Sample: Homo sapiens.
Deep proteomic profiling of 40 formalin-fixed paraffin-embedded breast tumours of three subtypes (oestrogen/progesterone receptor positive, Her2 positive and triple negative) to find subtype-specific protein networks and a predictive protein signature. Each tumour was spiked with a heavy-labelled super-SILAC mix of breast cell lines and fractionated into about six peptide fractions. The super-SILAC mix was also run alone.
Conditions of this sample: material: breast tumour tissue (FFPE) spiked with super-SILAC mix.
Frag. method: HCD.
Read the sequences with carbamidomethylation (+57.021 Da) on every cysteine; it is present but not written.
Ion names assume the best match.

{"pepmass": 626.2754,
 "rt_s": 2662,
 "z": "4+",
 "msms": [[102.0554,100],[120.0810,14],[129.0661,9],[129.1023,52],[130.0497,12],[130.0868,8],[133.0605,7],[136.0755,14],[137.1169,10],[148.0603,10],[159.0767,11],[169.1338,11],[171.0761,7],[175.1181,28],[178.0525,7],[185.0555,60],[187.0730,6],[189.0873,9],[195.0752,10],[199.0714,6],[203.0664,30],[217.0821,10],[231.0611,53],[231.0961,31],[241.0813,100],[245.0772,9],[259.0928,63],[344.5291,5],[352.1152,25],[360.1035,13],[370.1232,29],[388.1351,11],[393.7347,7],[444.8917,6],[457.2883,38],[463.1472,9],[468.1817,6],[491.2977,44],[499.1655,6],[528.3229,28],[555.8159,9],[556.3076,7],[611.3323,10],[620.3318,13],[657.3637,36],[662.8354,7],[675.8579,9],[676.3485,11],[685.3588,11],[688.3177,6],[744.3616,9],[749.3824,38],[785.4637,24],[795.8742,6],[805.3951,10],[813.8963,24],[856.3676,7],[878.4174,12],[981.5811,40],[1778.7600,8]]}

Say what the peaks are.
y1 175.12 | y4 457.29 | y5 528.32 | y6 657.36 | y7 785.46 | y9 981.58 | y9^2 491.30 | y10^2 555.82 | y11^2 620.33 | y13^2 749.38 | y14^2 813.90 | y15^2 878.42 | b2 231.06 | b3 360.10 | y11-H2O^2 611.33 | y12-H2O^2 675.86 | y12-NH3^2 676.35 | y14-NH3^2 805.40 | a2 203.07 | internal EEE-H2O 370.12 | internal EEE 388.14 | immonium E 102.06

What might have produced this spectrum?
DDEEEEEEEEEEPVKEAPGKR - 99%